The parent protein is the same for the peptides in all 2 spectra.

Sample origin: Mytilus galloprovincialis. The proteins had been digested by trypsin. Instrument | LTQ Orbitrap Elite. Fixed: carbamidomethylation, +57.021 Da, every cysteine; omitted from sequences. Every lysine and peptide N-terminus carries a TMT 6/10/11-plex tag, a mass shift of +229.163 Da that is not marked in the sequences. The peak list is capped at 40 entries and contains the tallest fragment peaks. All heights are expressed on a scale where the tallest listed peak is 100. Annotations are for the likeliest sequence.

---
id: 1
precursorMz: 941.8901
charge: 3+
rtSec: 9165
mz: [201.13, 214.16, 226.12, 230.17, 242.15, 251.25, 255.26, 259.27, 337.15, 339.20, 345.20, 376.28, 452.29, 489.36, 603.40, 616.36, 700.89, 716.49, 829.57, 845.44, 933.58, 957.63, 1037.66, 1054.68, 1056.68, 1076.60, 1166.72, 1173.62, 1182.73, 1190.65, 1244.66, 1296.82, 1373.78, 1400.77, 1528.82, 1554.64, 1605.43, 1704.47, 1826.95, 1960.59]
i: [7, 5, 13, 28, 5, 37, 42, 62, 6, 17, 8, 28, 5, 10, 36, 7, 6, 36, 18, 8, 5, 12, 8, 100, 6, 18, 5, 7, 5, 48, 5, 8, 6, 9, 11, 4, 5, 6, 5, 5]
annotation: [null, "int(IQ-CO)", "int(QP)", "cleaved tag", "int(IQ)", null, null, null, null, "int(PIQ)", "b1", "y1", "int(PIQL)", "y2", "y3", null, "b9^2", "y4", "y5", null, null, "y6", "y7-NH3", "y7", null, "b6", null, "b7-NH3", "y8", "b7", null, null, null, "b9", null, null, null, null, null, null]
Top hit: DGTKTDNPIQLQPQLINLK
ID confidence: 99%
Close rivals: none found

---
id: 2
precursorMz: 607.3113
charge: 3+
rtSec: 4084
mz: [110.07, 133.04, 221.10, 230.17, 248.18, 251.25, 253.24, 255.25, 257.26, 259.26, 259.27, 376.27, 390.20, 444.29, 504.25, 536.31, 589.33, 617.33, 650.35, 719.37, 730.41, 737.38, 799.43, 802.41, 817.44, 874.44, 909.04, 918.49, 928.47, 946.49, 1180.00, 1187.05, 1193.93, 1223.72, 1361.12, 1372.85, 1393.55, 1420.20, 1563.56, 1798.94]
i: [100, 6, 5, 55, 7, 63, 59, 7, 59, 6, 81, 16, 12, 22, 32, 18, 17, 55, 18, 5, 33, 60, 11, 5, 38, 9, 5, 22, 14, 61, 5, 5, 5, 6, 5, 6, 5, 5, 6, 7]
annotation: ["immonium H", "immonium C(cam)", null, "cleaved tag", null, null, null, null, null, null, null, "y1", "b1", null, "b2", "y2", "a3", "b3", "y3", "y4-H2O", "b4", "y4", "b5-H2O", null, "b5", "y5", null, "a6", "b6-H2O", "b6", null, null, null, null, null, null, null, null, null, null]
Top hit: CNLLSEHSNCK
ID confidence: 99%
Close rivals: none found

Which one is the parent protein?
Integrin beta (MGAL_10B081460, A0A8B6DS00).

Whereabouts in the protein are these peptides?
CNLLSEHSNCK (66-76), DGTKTDNPIQLQPQLINLK (97-115).

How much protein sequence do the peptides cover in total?
30 of its 503 residues (6%).